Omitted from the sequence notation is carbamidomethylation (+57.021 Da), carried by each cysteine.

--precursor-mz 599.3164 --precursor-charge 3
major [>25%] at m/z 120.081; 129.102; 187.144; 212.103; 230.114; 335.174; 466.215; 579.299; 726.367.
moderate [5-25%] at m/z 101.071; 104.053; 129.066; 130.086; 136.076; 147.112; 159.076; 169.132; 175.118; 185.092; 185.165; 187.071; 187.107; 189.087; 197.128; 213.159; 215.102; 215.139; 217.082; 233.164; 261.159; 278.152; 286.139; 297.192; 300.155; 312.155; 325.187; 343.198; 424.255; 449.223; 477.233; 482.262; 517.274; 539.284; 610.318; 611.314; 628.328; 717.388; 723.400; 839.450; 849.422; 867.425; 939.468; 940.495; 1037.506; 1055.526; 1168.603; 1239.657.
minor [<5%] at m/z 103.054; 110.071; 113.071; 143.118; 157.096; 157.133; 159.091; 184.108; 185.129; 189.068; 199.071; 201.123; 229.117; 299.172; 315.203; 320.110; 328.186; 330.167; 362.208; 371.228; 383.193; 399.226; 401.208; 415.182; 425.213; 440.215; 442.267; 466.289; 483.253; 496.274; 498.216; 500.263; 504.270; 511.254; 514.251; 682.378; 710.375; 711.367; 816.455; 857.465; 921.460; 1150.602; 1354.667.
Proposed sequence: GATIVDALDTLFIMGMK
Confidence: secure, 99%
Also possible: none in contention
Mods: none; Chemical formula: C80H134N18O24S2; Calculated monoisotopic mass: 1794.9260 Da; Matched intensity: 83%; Backbone bonds with an ion: 15 of 16; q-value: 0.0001; Precursor neutral mass: 1794.927 Da; Stretches of unproven order: G1-A2
Peak labels: 147.11: y1 +K, 278.15: y2 +M, 335.17: y3 +G, 466.22: y4 +M, 579.30: y5 +I, 726.37: y6 +F, 839.45: y7 +L, 940.50: y8 +T, 1055.53: y9 +D, 1168.60: y10 +L, 1239.66: y11 +A, 1354.67: y12 +D, 129.07: b2 +GA, 230.11: b3 +T, 343.20: b4 +I, 442.27: b5 +V, 628.33: b7 +DA, 129.10: y1-H2O, 130.09: y1-NH3, 1037.51: y9-H2O, 1150.60: y10-H2O, 611.31: y11-H2O^2, 212.10: b3-H2O, 325.19: b4-H2O, 424.26: b5-H2O, 539.28: b6-H2O, 610.32: b7-H2O, 723.40: b8-H2O, 939.47: b10-H2O, 101.07: a2, 315.20: a4, 157.13: int(AL-CO), 159.08: int(DA-CO), 185.13: int(AL), 185.17: int(IV-CO), 187.07: int(DA), 187.11: int(VD-CO), 187.14: int(TI-CO), 189.07: int(MG), 189.09: int(DT-CO), 197.13: int(TI-H2O), 199.07: int(DT-H2O), 201.12: int(LD-CO), 213.16: int(IV), 215.10: int(VD), 215.14: int(TI), 217.08: int(DT), 229.12: int(LD), 233.16: int(LF-CO), 261.16: int(LF), 286.14: int(VDA), 300.16: int(DAL), 312.16: int(LDT-H2O), 320.11: int(MGM), 328.19: int(IVD), 330.17: int(LDT), 362.21: int(TLF), 399.23: int(IVDA), 415.18: int(DALD), 449.22: int(FIMG), 477.23: int(DTLF), 104.05: immonium M, 120.08: immonium F

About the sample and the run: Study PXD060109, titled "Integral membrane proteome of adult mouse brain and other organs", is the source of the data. The origin of the sample is Mus musculus. Conditions of this sample: genotype: wild type; material: bladder; extract: integral membrane fraction (carbonate-extracted); time: adult. Proteins were digested with trypsin.